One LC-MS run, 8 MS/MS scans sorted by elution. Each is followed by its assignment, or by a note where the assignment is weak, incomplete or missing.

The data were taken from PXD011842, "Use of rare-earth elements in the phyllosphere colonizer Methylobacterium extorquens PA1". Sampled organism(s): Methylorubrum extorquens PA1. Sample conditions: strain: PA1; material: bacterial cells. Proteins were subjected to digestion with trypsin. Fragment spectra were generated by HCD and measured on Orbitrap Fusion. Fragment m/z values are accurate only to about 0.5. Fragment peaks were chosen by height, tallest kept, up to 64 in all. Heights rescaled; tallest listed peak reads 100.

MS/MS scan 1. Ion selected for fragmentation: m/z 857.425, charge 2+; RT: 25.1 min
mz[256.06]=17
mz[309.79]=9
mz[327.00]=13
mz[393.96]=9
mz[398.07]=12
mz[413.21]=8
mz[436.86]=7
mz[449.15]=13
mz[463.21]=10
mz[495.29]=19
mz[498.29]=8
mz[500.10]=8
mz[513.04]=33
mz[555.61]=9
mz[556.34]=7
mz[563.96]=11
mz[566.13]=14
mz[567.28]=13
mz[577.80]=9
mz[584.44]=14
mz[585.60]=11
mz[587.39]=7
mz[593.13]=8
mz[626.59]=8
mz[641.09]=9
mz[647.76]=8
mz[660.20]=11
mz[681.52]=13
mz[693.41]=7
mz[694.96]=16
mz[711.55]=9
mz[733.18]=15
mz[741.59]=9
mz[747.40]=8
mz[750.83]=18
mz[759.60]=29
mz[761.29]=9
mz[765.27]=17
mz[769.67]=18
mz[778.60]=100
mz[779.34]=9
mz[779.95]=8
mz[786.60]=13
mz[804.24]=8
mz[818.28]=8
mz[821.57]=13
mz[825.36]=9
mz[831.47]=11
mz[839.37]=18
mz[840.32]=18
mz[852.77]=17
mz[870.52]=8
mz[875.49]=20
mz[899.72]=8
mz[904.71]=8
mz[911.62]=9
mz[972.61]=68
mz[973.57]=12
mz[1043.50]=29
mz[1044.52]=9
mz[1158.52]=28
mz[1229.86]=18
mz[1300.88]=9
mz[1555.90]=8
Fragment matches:
* 804.24 = y10
* 875.49 = y11 +A
* 972.61 = y12 +P
* 1043.50 = y13 +A
* 1158.52 = y14 +N[Deamidated]
* 1555.90 = y19
* 778.60 = y19^2+
* 256.06 = b3 +SAP
* 556.34 = b7
* 839.37 = b10 +N[Deamidated]AP
* 973.57 = y12 iso1
* 1044.52 = y13 iso1
Leading candidate: SAPGTAAN[Deamidated]APAATGSAGAAAK
Certainty: secure, 98%
Formula: C70H116N22O28
Monoisotopic mass: 1712.8329 Da
Neutral mass: 1712.835 Da

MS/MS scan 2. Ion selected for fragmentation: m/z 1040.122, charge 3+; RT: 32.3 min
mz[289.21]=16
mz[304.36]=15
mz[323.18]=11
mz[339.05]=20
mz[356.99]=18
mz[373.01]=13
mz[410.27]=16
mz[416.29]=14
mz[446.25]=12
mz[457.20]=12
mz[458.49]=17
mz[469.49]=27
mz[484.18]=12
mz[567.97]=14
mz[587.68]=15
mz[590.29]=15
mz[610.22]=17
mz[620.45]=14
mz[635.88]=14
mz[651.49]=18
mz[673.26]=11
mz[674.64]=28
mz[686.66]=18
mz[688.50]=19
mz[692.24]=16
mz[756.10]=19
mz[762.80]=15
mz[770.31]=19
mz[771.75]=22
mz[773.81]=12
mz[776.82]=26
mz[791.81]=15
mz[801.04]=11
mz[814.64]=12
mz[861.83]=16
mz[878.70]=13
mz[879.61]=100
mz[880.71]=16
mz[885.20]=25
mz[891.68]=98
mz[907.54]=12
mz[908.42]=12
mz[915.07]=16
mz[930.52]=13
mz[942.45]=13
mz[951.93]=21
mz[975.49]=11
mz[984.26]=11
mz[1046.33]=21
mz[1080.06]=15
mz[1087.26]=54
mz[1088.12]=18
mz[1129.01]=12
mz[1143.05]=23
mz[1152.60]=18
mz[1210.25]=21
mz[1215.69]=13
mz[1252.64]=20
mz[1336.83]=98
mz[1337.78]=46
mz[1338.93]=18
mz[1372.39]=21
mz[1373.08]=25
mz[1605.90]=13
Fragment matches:
* 416.29 = y4
* 879.61 = y18^2+
* 1087.26 = y23^2+
* 1252.64 = y26^2+ +SDE
* 1336.83 = y28^2+ +PA
* 891.68 = y28^3+
* 1372.39 = y29^2+ +A
* 446.25 = b5
Leading candidate: SESAAPASDEPGSSSSDQHAGSASASITEPGSR picked at isotope +1
Certainty: outside chance, 35%
Neutral mass: 3117.344 Da (M+1 peak)

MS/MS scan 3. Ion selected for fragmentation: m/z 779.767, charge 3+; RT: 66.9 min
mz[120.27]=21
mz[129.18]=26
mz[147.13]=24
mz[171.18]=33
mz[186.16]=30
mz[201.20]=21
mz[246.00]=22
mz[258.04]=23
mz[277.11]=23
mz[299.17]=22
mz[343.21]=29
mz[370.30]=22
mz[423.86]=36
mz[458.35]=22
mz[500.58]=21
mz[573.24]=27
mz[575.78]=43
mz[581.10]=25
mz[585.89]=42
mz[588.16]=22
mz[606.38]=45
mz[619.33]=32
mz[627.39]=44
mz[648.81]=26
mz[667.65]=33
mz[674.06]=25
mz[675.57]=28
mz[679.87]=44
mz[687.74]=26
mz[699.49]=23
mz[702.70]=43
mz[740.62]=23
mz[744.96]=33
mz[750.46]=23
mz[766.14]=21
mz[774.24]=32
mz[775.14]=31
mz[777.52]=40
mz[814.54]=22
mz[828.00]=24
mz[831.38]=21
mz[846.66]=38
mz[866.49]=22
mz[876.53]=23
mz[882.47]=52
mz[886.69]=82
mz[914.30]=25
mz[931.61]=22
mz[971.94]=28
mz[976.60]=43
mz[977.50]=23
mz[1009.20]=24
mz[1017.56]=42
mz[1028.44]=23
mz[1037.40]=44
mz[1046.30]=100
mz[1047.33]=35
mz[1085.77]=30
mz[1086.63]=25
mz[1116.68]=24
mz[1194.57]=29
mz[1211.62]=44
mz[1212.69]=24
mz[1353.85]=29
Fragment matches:
* 147.13 = y1 +K
* 846.66 = y8
* 423.86 = y8^2+
* 1353.85 = b13
* 831.38 = b16^2+ +HGL
* 1046.30 = b20^2+
* 129.18 = y1-18
* 458.35 = y4-18
* 1037.40 = b20-18^2+
Leading candidate: LEEVRDALTGIGVHGLTVTEVK picked at isotope +1
Certainty: outside chance, 25%
Neutral mass: 2336.279 Da (M+1 peak)

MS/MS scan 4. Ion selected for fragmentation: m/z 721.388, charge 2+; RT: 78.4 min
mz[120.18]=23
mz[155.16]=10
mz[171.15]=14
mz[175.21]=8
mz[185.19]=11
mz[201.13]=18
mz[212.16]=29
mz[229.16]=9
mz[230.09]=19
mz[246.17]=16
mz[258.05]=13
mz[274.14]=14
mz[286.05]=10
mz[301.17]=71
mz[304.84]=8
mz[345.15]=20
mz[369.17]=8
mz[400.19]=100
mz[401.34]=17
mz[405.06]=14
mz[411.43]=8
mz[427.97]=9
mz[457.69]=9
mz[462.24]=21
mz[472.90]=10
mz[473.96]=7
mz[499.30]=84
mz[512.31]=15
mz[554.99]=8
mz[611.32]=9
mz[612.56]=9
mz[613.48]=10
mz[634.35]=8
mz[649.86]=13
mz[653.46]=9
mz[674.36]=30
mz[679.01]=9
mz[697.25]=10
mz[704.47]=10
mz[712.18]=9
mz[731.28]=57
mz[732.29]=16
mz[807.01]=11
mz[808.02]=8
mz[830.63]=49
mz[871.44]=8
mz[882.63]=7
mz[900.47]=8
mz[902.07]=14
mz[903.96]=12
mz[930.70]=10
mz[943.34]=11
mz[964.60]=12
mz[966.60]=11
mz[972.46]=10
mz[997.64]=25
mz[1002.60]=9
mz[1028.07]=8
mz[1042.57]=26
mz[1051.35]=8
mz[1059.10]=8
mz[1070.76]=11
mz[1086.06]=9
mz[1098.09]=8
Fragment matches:
* 175.21 = y1 +R
* 462.24 = y4 +GTE
* 674.36 = y6 +PD
* 731.28 = y7 +G
* 830.63 = y8 +V
* 1042.57 = y10 +VI
* 230.09 = b2 +[Carbamyl]-SV
* 301.17 = b3 +A
* 400.19 = b4 +V
* 499.30 = b5 +V
* 212.16 = b2-18
* 401.34 = b4 iso1
* 732.29 = y7 iso1
Leading candidate: [Carbamyl]-SVAVVIVGPDGTER
Certainty: probable, 90%
Formula: C61H104N18O22
Monoisotopic mass: 1440.7573 Da
From protein: DNA-directed RNA polymerase subunit beta' (rpoC, A9W8N9)
Neutral mass: 1440.761 Da

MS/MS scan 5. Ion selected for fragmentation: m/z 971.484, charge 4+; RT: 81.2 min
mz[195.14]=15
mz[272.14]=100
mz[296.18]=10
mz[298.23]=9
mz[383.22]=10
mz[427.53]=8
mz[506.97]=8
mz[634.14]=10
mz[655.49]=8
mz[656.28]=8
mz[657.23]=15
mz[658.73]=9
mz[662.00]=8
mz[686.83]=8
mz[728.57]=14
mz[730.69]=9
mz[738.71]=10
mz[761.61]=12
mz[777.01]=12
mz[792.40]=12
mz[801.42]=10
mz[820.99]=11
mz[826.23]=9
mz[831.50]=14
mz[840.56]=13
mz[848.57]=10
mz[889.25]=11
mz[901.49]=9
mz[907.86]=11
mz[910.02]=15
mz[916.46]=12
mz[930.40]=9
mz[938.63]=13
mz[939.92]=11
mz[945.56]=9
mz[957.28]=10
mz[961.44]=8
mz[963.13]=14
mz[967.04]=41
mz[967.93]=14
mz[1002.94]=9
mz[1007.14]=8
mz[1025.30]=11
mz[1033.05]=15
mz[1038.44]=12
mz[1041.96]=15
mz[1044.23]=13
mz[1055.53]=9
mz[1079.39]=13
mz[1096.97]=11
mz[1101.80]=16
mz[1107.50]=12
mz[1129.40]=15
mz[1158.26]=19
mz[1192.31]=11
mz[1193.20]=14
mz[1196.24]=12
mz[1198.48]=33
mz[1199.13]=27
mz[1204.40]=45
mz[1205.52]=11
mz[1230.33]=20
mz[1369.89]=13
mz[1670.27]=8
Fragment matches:
* 272.14 = y2 +PR
* 792.40 = y6
* 910.02 = y15^2+
* 1002.94 = y17^2+ +GE
* 1038.44 = y18^2+ +A
* 1107.50 = y19^2+ +H
* 738.71 = y19^3+
* 1192.31 = y21^2+ +AV
* 1369.89 = y24^2+ +ELL
* 1129.40 = y30^3+
* 1230.33 = y33^3+ +TNS
* 195.14 = b2 +GH
* 296.18 = b3 +T
* 939.92 = b18^2+
* 1204.40 = b33^3+
* 957.28 = b9-17
* 1198.48 = b33-18^3+
* 967.04 = parent-18^4+
Leading candidate: GHTNSYGEQGIELLAVHAGEPRLPTTFVDYEIDPR picked at isotope +1
Certainty: probable, 85%
Formula: C172H261N47O56
Monoisotopic mass: 3880.9020 Da
Neutral mass: 3881.907 Da (M+1 peak)

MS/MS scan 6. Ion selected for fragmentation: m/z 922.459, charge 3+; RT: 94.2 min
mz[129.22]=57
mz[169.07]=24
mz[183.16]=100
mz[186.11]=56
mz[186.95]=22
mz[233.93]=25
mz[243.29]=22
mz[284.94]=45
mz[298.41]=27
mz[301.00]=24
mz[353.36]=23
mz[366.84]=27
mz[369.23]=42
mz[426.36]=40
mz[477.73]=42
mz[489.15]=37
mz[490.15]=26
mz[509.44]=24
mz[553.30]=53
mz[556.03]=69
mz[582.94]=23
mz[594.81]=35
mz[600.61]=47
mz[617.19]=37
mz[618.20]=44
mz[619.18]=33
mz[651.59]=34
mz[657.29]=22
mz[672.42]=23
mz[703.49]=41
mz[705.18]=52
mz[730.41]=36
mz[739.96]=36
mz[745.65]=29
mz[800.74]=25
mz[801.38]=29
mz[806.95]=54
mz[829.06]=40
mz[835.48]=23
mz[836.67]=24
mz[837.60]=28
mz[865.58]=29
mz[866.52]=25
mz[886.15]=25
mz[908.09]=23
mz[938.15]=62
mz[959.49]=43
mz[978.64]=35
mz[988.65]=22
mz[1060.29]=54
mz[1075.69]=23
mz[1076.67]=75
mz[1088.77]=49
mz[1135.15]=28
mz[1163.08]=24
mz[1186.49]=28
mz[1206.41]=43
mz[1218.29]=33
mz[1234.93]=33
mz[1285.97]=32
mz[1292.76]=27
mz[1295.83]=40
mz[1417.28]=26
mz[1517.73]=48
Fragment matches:
* 865.58 = y7
* 978.64 = y8 +L
* 1075.69 = y9 +P
* 703.49 = y12^2+ +NTD
* 938.15 = y16^2+
* 186.11 = b2 +GQ
* 988.65 = b10
* 169.07 = b2-17
Leading candidate: GQLGLN[Deamidated]GHLPWEGNTDPLFVEDVTR
Certainty: favoured, 65%
Close rivals: GQLGLNGHLPWEGN[Deamidated]TDPLFVEDVTR - outside chance, 5%
The peaks do not settle the modification site.
Neutral mass: 2764.355 Da

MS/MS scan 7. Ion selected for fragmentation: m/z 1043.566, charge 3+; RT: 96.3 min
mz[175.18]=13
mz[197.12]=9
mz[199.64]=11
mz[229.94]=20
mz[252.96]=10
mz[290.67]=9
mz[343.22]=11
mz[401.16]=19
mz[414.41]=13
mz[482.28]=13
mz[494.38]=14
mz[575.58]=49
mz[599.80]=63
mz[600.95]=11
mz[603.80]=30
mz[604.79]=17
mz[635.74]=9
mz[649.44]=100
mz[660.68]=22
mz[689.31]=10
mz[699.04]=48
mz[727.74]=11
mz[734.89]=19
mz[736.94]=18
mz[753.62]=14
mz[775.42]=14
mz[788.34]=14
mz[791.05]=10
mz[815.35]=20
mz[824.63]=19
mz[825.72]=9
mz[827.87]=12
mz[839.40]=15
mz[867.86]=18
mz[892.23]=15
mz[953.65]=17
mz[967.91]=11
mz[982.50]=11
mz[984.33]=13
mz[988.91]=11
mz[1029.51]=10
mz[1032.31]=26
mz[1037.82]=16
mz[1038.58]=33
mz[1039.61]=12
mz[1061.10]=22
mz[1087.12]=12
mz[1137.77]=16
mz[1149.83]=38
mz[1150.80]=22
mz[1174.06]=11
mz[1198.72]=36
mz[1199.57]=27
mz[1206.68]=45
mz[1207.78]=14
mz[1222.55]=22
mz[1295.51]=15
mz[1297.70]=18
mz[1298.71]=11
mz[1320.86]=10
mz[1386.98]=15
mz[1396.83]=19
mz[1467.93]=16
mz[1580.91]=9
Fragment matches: none made
Leading candidate: none found
Neutral mass: 3127.676 Da

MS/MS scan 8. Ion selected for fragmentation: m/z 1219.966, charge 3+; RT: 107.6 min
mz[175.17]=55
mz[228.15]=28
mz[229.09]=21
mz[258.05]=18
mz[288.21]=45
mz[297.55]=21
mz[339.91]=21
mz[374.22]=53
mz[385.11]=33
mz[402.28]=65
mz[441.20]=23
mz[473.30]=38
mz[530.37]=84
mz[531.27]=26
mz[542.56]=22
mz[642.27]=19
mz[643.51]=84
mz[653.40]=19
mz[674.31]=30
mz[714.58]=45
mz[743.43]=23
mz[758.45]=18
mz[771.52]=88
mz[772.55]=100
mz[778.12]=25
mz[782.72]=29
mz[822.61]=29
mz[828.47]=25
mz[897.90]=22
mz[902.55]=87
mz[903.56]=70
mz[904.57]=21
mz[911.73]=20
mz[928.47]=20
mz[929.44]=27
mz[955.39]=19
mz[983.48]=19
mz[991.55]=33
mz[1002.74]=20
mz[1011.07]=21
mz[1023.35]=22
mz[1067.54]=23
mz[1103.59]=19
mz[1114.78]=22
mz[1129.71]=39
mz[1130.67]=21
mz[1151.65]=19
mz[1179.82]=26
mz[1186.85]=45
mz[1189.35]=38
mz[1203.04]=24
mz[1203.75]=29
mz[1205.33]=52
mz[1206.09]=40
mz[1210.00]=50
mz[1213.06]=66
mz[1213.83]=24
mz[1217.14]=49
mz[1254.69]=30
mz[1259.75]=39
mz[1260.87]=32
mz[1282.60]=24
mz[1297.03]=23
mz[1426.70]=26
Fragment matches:
* 175.17 = y1 +R
* 288.21 = y2 +I
* 402.28 = y3 +N
* 530.37 = y4 +Q
* 643.51 = y5 +L
* 714.58 = y6 +A
* 771.52 = y7 +G
* 902.55 = y8 +M
* 1129.71 = y10 +QV
* 1114.78 = y20^2+
* 642.27 = b6
* 743.43 = b7 +T
* 1259.75 = b11
* 531.27 = y4 iso1
* 1130.67 = y10 iso1
* 1260.87 = b11 iso1
Leading candidate: VEEGVQTFQQIVASTNQQQLGIEQVMGALQNIR picked at isotope +1
Certainty: probable, 90%
Formula: C156H258N46O53S
Monoisotopic mass: 3655.8628 Da
From protein: Methyl-accepting chemotaxis protein (KEC54_15885, A0A2N9AQD0)
Neutral mass: 3656.876 Da (M+1 peak)